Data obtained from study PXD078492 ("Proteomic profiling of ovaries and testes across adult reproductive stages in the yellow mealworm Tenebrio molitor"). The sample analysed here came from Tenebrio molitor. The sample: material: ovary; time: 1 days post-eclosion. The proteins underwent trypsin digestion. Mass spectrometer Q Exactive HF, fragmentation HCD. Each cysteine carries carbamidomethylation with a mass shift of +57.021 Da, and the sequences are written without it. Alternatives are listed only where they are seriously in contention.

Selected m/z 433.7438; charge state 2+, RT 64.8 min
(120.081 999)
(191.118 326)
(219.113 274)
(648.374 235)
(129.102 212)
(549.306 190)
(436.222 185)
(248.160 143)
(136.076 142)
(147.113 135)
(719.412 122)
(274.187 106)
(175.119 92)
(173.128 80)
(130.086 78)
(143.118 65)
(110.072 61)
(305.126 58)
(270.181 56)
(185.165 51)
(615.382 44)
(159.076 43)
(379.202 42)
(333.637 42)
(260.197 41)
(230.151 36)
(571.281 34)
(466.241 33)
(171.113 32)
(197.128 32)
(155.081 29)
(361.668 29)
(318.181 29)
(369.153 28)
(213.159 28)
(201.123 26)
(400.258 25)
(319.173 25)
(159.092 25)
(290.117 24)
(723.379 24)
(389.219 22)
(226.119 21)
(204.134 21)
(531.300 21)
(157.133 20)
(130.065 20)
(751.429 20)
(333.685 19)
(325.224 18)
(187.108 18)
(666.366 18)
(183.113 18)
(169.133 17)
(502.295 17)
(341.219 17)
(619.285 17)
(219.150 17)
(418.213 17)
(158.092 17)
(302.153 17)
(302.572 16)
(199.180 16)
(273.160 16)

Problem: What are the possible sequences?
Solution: FAVLGMTK 99%

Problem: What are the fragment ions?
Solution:
147.11 → y1
248.16 → y2
379.20 → y3
436.22 → y4
549.31 → y5
648.37 → y6
719.41 → y7
219.11 → b2
318.18 → b3
129.10 → y1-H2O
130.09 → y1-NH3
230.15 → y2-H2O
418.21 → y4-H2O
531.30 → y5-H2O
191.12 → a2
143.12 → internal AV-CO
171.11 → internal AV
185.17 → internal VL-CO
213.16 → internal VL
270.18 → internal VLG
290.12 → internal GMT
302.15 → internal LGM
341.22 → internal AVLG
120.08 → imm. F

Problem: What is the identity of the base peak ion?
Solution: At m/z 120.081 the ion is imm. F, which denotes the immonium ion of phenylalanine.

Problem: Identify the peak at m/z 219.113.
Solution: Identity of m/z 219.113: b2 - the first 2 residues (FA), charge 1+.

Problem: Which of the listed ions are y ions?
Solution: y1, y2, y3, y4, y5, y6 and y7.